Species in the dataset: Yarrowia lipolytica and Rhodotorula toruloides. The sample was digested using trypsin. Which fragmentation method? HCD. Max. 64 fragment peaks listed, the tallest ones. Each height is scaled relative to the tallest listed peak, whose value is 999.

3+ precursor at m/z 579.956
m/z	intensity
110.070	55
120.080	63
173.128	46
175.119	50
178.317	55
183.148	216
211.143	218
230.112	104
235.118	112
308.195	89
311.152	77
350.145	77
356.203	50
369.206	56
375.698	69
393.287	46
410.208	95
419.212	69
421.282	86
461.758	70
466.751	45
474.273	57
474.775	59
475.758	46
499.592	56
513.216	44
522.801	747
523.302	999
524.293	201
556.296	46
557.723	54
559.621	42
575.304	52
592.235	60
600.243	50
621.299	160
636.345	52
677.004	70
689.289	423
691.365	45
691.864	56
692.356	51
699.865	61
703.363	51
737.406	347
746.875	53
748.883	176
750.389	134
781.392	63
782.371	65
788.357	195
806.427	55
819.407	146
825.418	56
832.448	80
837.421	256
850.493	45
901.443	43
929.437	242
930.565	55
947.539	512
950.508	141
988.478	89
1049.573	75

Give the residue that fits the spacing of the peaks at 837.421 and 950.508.
A difference of 113.087 is observed; it matches leucine or isoleucine (L/I), residue mass 113.084.

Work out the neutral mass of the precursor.
In daltons, 1736.846, from (m/z − 1.00728) × 3.

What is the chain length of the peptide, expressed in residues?
16 residues long.

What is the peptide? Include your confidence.
  AQRPAPESIVPHDYSA [99%]

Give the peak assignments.
110.070 -> imm H, 350.145 -> PHD internal, 356.203 -> b_3, 375.698 -> b_7^2, 410.208 -> b_8-H2O^2, 419.212 -> b_8^2, 466.751 -> b_9-H2O^2, 475.758 -> b_9^2, 524.293 -> b_5, 592.235 -> y_5, 600.243 -> PHDYS internal, 689.289 -> y_6, 699.865 -> b_13^2, 750.389 -> b_7, 781.392 -> b_14^2, 788.357 -> y_7, 819.407 -> b_8-H2O, 837.421 -> b_8, 901.443 -> y_8, 950.508 -> b_9, 988.478 -> y_9, 1049.573 -> b_10

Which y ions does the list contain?
y5, y6, y7, y8 and y9.